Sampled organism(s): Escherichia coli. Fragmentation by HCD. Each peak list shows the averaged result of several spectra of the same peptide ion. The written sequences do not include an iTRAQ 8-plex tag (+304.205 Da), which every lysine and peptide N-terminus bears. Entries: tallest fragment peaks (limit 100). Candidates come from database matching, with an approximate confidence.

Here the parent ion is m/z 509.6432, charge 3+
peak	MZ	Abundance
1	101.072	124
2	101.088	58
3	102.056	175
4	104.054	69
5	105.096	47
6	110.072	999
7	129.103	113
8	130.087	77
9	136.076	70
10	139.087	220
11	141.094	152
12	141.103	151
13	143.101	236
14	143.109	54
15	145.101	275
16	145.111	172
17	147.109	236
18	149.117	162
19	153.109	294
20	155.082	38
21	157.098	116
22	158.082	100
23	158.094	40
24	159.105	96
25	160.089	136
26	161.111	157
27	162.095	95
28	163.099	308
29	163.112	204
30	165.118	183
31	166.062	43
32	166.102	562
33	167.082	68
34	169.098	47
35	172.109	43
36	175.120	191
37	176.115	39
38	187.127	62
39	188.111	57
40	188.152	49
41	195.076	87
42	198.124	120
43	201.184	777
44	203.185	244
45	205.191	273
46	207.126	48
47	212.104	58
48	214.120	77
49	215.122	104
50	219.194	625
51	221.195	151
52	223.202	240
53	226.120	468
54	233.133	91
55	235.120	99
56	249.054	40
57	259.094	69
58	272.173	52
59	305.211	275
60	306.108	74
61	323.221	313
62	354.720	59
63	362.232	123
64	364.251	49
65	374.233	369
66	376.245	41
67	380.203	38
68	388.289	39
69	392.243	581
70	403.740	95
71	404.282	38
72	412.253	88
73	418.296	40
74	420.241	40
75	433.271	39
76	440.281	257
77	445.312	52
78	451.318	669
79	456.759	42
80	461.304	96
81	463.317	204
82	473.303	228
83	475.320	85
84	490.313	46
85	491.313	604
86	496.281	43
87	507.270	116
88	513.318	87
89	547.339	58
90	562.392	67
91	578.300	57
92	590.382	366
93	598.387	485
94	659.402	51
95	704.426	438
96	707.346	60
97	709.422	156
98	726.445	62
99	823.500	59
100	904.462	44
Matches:
#1 SVVNPQFK (confidence 99%)
Formula: C56[13C]14H115N17[15N]2O18; Theoretical neutral mass: 1525.9078 Da; Matched intensity: 27%; Bond coverage: 7 of 7; Protein match: Phosphoethanolamine transferase EptC (eptC, P0CB39); Location: 540-547; Protein's organism: Escherichia coli; Order not shown by the fragments: none
Annotated peaks: y1 (451.32) | y2 (598.39) | y3 (726.45) | y4 (823.50) | y4^2 (412.25) | b1 (392.24) | b2 (491.31) | b3 (590.38) | b4 (704.43) | y3-NH3 (709.42) | y4-NH3^2 (403.74) | b2-H2O (473.30) | a1 (364.25) | a2 (463.32) | a3 (562.39) | Q immonium (101.07) | intact tag (305.21)